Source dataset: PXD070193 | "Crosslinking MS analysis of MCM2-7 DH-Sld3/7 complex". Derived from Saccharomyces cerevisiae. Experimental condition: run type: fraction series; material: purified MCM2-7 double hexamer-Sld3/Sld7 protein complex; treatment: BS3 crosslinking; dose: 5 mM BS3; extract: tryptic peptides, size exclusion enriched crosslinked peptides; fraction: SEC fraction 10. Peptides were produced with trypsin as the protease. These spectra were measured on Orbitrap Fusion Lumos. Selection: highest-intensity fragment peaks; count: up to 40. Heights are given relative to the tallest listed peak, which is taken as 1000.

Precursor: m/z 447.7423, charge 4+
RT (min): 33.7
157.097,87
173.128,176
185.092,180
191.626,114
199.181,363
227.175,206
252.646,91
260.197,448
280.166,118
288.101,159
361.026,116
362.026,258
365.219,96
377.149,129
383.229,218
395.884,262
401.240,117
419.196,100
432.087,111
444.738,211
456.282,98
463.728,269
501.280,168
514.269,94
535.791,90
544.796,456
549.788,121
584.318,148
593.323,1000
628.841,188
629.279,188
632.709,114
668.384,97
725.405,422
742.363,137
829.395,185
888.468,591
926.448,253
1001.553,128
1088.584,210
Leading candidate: IISSMAPSIYGHRDIK
Est. probability: 0.99
PTMs: none
Monoisotopic mass: 1786.9400 Da
Precursor error: +0.1 ppm
Cleavages seen: 10 of 15
Protein match: DNA replication licensing factor MCM2 (MCM2, P29469)
Position in protein: 497-512
Organism: Saccharomyces cerevisiae
Peak identities: y2 at 260.197, y5 at 668.384, y6 at 725.405, y7 at 888.468, y7^2 at 444.738, y8 at 1001.553, y8^2 at 501.280, y9 at 1088.584, y9^2 at 544.796, y10^2 at 593.323, y10^3 at 395.884, y11^2 at 628.841, b2 at 227.175, b4 at 401.240, y9-H2O^2 at 535.791, y10-H2O^2 at 584.318, b4-H2O at 383.229, b5-H2O at 514.269, a2 at 199.181, int PS-CO at 157.097, int PS at 185.092, int SSMA at 377.149, int ISSM at 419.196